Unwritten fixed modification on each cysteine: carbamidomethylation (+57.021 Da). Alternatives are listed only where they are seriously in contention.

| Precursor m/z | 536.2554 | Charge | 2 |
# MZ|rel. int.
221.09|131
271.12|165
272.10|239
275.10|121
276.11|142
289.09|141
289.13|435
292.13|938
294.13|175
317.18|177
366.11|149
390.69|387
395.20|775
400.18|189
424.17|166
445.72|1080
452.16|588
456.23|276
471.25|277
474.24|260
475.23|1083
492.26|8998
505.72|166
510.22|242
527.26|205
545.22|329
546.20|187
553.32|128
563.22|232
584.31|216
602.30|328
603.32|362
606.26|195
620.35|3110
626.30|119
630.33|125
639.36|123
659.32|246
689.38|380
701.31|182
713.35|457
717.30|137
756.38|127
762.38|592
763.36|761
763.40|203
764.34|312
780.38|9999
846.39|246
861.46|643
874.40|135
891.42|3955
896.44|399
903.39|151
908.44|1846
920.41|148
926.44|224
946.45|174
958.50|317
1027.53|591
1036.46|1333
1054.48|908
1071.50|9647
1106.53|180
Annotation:
221.09  int GY
275.10  b(2)-NH3
292.13  b(2)
395.20  y(3)
424.17  a(3)
452.16  b(3)
474.24  y(4)-H2O
475.23  y(4)-NH3
492.26  y(4)
563.22  b(4)-NH3
603.32  y(5)-NH3
620.35  y(5)
717.30  b(6)-NH3
763.36  y(6)-NH3
780.38  y(6)
891.42  y(7)-NH3
908.44  y(7)
1071.50  precursor
Matches:
1. YQCKPGYR [99%]
Modifications: only the fixed ones | Elemental formula: C47H70N14O13S | Calculated monoisotopic mass: 1070.4967 Da | Mass error: -0.5 ppm | Matched intensity: 75% | Backbone bonds with an ion: 5 of 7 | Protein match: Zona pellucida sperm-binding protein 3 receptor (Zp3r, Q60736) | Location: 315-322 | Measured neutral mass: 1070.496 Da | Order not shown by the fragments: G6-R8

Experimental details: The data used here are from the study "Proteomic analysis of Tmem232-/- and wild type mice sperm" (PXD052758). Species: Mus musculus. Experimental condition: material: sperm from caudal epididymis; time: 8 weeks old; multiplexed genotypes: Tmem232 knockout and wild type. Digestion was done with trypsin. The data come from timsTOF Pro. Where isotope peaks gave a fragment's charge, it was converted to its singly charged m/z.